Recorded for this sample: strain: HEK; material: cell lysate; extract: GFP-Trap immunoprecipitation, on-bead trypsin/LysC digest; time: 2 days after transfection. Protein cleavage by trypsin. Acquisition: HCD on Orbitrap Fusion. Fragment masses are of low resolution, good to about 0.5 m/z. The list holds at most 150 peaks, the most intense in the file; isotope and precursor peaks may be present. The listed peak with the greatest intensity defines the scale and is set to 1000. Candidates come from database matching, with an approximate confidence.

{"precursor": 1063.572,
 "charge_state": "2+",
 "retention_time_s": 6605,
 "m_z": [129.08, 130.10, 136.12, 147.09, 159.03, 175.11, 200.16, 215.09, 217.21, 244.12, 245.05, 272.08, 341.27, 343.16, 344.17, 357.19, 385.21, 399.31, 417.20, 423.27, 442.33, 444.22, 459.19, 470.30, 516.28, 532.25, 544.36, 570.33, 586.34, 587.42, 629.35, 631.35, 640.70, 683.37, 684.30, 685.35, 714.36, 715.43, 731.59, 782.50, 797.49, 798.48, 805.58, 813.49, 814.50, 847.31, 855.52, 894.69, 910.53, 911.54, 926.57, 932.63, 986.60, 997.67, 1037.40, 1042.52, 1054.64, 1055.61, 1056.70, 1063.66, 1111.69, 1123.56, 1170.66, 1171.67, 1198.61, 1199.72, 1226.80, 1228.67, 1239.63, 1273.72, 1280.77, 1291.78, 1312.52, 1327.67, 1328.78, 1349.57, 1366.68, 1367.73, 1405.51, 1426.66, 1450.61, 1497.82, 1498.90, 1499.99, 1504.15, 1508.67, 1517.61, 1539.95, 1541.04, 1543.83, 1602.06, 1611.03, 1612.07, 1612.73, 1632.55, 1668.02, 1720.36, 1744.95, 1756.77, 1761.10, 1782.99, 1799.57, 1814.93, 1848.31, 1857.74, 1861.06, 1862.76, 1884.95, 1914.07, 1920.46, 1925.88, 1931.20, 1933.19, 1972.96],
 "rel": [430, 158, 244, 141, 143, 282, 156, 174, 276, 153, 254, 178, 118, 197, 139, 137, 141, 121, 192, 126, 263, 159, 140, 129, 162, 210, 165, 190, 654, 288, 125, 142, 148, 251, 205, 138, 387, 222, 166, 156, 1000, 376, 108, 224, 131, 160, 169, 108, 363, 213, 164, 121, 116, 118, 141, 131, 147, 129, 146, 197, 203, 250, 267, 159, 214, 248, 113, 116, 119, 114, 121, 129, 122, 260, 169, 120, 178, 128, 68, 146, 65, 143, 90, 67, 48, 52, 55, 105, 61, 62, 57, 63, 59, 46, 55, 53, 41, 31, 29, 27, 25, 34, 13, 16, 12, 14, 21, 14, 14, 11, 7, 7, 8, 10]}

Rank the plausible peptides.
#1 MLGDVLMDQNVLPGVGNIIK, probability 0.99

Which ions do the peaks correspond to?
147.09 y1 | 544.36 y5 | 797.49 y8 | 910.53 y9 | 1123.56 y11 | 1366.68 y13 | 1497.82 y14 | 1611.03 y15 | 855.52 y16(2+) | 245.05 b2 | 417.20 b4 | 516.28 b5 | 629.35 b6 | 1426.66 b13 | 129.08 y1-H2O | 470.30 y4-NH3 | 683.37 y7-NH3 | 1198.61 b11-H2O | 1312.52 b12-NH3 | 217.21 a2 | 847.31 a8 | 1054.64 precursor-H2O(2+) | 798.48 y8+i | 911.54 y9+i | 1367.73 y13+i | 1498.90 y14+i | 1612.07 y15+i

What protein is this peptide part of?
Endonuclease 8-like 3 (NEIL3, Q8TAT5), residues 176 to 195.

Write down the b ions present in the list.
b2, b4, b5, b6 and b13.

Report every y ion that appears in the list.
y1, y5, y8, y9, y11, y13, y14, y15 and y16.

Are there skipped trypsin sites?
Zero.